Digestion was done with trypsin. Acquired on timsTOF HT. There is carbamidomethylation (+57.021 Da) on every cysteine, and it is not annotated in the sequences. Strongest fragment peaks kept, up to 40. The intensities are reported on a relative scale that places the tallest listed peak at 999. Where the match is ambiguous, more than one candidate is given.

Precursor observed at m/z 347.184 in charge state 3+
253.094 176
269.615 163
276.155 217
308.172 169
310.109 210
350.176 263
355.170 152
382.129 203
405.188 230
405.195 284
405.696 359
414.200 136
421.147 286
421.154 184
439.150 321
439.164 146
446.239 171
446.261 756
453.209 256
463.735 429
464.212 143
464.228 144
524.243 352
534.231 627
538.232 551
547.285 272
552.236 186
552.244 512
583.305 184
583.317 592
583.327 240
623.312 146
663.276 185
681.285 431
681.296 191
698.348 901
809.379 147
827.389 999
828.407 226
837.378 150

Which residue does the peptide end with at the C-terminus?
Lysine, written K.

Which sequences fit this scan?
1. LVEDHGIEK | 99%

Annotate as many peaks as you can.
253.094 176 ?
269.615 163 ?
276.155 217 y2
308.172 169 int HGI
310.109 210 ?
350.176 263 ?
355.170 152 ?
382.129 203 ?
405.188 230 ?
405.195 284 y7-H2O 2+
405.696 359 ?
414.200 136 y7 2+
421.147 286 ?
421.154 184 ?
439.150 321 ?
439.164 146 ?
446.239 171 ?
446.261 756 y4
453.209 256 ?
463.735 429 y8 2+
464.212 143 ?
464.228 144 ?
524.243 352 ?
534.231 627 ?
538.232 551 ?
547.285 272 ?
552.236 186 ?
552.244 512 ?
583.305 184 ?
583.317 592 y5
583.327 240 ?
623.312 146 ?
663.276 185 ?
681.285 431 ?
681.296 191 ?
698.348 901 y6
809.379 147 y7-H2O
827.389 999 y7
828.407 226 ?
837.378 150 ?

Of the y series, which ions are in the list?
y2, y4, y5, y6, y7 and y8.

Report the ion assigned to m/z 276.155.
m/z 276.155 is y2: the last 2 residues (EK), charge 1+.

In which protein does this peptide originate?
Pyruvate synthase subunit PorA (NEF87_002874, A0ABY6HVV1), residues 315 to 323.

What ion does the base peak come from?
The peak at m/z 827.389 comes from y7, that is, the last 7 residues (EDHGIEK), charge 1+.